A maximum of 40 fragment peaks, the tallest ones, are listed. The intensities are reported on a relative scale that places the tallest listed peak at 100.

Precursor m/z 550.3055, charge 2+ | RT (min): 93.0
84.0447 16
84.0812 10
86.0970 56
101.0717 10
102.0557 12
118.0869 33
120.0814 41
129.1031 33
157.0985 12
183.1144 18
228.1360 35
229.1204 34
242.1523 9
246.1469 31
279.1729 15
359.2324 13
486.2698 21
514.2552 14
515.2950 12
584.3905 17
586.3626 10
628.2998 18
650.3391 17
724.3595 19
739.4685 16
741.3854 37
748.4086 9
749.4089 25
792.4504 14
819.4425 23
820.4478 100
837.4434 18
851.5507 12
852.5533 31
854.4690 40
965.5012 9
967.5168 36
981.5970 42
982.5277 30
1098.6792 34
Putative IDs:
* GVEDLNIIQV - 99%
Mods: none; Elemental formula: C48H82N12O17; Monoisotopic mass: 1098.5921 Da; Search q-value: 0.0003; Observed mass: 1098.596 Da
Peak assignments:
84.0447 16 imm. E-H2O
84.0812 10 ?
86.0970 56 imm. L/I
101.0717 10 imm. Q
102.0557 12 imm. E
118.0869 33 y1
120.0814 41 ?
129.1031 33 a2
157.0985 12 b2
183.1144 18 ?
228.1360 35 y2-H2O
229.1204 34 y2-NH3
242.1523 9 int IQ
246.1469 31 y2
279.1729 15 ?
359.2324 13 y3
486.2698 21 ?
514.2552 14 b5
515.2950 12 ?
584.3905 17 ?
586.3626 10 y5
628.2998 18 b6
650.3391 17 ?
724.3595 19 b7-NH3
739.4685 16 ?
741.3854 37 b7
748.4086 9 ?
749.4089 25 ?
792.4504 14 ?
819.4425 23 ?
820.4478 100 ?
837.4434 18 b8-NH3
851.5507 12 ?
852.5533 31 ?
854.4690 40 b8
965.5012 9 b9-NH3
967.5168 36 ?
981.5970 42 ?
982.5277 30 b9
1098.6792 34 ?

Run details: Species of origin: Homo sapiens. Sample conditions: run type: fraction series; strain: SK-N-MC expressing HLA-A*02:01; material: cells; health: Ewing sarcoma; treatment: untreated; extract: HLA class I peptides (bb7.2 immunoprecipitation); fraction: 6. Keep in mind that nobody digested this sample with a protease before measuring it. Mass spectrometer used: Orbitrap Fusion.